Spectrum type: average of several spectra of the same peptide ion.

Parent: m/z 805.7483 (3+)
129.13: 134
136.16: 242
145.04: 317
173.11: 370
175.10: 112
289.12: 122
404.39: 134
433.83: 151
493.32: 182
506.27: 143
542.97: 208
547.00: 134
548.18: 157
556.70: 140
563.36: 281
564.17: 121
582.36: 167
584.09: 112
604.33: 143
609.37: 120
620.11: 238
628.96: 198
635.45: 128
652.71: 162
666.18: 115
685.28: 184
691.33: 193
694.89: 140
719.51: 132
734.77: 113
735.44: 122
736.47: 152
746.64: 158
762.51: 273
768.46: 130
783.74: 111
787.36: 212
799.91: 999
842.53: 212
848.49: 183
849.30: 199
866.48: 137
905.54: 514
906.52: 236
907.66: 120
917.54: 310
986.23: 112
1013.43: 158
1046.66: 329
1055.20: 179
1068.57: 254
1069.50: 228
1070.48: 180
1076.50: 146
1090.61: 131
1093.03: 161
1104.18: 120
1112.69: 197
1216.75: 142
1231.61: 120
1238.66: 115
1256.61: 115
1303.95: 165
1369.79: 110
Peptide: ETITHHFFVSGIGQEKTVDAAK
Certainty: 99%
PTMs: none | Explained intensity: 47% | Bond coverage: 14 of 21 | Order taken from the database: E1-T2, I3-T4, G13-E15, T17-V18, A20-K22
Ions assigned: 289.12 -> y3+ +AAK; 145.04 -> y3++; 404.39 -> y4+ +D; 604.33 -> y6+ +TV; 1046.66 -> y10+; 1216.75 -> y12+ +GI; 652.71 -> y13++ +S; 849.30 -> y16++ +FFV; 917.54 -> y17++ +H; 986.23 -> y18++ +H; 1093.03 -> y20++ +IT; 582.36 -> b5+; 719.51 -> b6+ +H; 866.48 -> b7+ +F; 433.83 -> b7++; 1013.43 -> b8+ +F; 1112.69 -> b9+ +V; 1256.61 -> b11+ +SG; 628.96 -> b11++; 1369.79 -> b12+ +I; 685.28 -> b12++; 842.53 -> b15++ +GQE; 129.13 -> y1-H2O+; 848.49 -> b7-H2O+; 1055.20 -> b19-H2O++; 1090.61 -> b20-H2O++; 691.33 -> a6+ or y19+++; 799.91 -> precursor-H2O+++

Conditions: The sample was obtained from Escherichia coli. Tandem mass spectra were obtained by HCD. Fragments were measured at unit resolution, so match them within 0.5 m/z.